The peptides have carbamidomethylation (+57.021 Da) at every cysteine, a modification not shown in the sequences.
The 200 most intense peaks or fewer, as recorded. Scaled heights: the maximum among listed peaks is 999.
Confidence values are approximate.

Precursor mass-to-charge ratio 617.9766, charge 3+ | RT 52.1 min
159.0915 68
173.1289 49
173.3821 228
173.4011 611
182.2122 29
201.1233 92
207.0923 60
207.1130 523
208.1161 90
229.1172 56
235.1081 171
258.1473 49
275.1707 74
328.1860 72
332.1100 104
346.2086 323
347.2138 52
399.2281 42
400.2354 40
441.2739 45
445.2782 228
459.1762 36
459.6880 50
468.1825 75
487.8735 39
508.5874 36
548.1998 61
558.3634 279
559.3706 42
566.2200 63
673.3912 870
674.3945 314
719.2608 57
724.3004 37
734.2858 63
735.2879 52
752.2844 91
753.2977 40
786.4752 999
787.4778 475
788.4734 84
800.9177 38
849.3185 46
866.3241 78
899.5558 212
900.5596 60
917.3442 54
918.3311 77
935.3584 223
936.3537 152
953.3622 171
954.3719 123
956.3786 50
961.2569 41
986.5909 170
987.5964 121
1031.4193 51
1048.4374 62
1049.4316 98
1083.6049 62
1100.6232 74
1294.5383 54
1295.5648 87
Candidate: SFTDDWNSLLDLVAQK (confidence 0.99)
Modifications: none; Calculated monoisotopic mass: 1850.9050 Da; Precursor error: +1.6 ppm; Matched intensity: 79%; Bond coverage: 11 of 15; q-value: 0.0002; Species: Ferrimicrobium acidiphilum; Order taken from the database: S1-F2, T3-D5, Q15-K16
Fragment matches: 159.09 immonium W, 173.13 internal SL-CO, 201.12 internal SL, 207.11 a2+, 208.12 a2+ M+1, 229.12 internal LD, 235.11 b2+, 258.15 y2-NH3+, 275.17 y2+, 328.19 y6-H2O++, 332.11 internal TDD, 346.21 y3+, 347.21 y3+ M+1, 441.27 y8-H2O++, 445.28 y4+, 548.20 b5-H2O+, 558.36 y5+, 559.37 y5+ M+1, 566.22 b5+, 673.39 y6+, 674.39 y6+ M+1, 734.29 b6-H2O+, 735.29 b6-H2O+ M+1, 752.28 b6+, 786.48 y7+, 787.48 y7+ M+1, 849.32 b7-NH3+, 866.32 b7+, 899.56 y8+, 900.56 y8+ M+1, 935.36 b8-H2O+, 936.35 b8-H2O+ M+1, 953.36 b8+, 954.37 b8+ M+1, 986.59 y9+, 987.60 y9+ M+1, 1048.44 b9-H2O+, 1049.43 b9-NH3+, 1083.60 y10-NH3+, 1100.62 y10+, 1294.54 b11+

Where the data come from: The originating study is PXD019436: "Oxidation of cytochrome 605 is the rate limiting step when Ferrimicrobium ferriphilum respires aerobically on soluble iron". The specimen is from Ferrimicrobium acidiphilum DSM 19497. Experimental condition: run type: fraction series; strain: DSM 19497; material: cells; fraction: basic reverse phase fraction 03. The peptides come from proteins digested with trypsin. Mass spectrometer: Orbitrap Fusion. Fragmentation method: HCD.